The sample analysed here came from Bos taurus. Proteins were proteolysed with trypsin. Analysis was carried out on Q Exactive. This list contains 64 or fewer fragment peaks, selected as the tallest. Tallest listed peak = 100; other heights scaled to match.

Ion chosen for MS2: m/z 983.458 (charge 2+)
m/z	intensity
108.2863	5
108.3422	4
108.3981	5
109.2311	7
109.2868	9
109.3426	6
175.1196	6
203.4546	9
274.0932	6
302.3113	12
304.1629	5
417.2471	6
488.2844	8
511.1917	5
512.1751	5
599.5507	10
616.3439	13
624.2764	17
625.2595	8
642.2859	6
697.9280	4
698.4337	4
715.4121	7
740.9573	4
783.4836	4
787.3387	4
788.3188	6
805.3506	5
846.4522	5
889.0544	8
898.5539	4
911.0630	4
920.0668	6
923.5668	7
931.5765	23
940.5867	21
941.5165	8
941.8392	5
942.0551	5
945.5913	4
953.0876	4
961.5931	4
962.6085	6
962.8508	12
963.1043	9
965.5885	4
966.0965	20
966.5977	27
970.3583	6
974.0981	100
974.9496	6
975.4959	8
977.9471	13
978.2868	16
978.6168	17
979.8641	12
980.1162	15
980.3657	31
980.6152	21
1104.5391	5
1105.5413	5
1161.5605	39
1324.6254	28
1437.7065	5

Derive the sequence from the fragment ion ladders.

In neutral form, the 2+ precursor at m/z 983.458 has a mass of 1964.901 Da.

y ions in order from the C-terminus, measured from water plus a proton (19.018):
y1 175.1196: +156.1018 = R
y2 304.1629: +129.0433 = E
y3 417.2471: +113.0842 = L/I
y4 488.2844: +71.0373 = A
y5 616.3439: +128.0595 = Q
y6 715.4121: +99.0682 = V
y7 846.4522: +131.0401 = M
y8 975.4959: +129.0437 = E
y9 1104.5391: +129.0432 = E
y10 1161.5605: +57.0214 = G
y11 1324.6254: +163.0649 = Y
y12 1437.7065: +113.0811 = L/I
From the last y ion to the whole peptide (MH+): 528.20 = unidentified residues

b ladder from the N-terminus, baseline proton = 1.007:
b? 642.2859: +641.2786 = unidentified residues
b? 805.3506: +163.0647 = Y

From these steps alone: (528.20 Da)LYGEEMVQALER. I and L are not distinguished.

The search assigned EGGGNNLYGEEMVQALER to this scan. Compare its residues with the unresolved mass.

528.20: EGGGNN, 528.193 by calculation
Calculated mass 1964.890 Da; observed 1964.901 Da.

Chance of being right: 99%
Assignments:
175.12	y1
304.16	y2
417.25	y3
488.28	y4
511.19	b6-H2O
512.18	b6-NH3
616.34	y5
624.28	b7-H2O
625.26	b7-NH3
642.29	b7
715.41	y6
787.34	b8-H2O
788.32	b8-NH3
805.35	b8
846.45	y7
974.95	precursor-NH3++
975.50	y8
1104.54	y9
1105.54	y9 isotope
1161.56	y10
1324.63	y11
1437.71	y12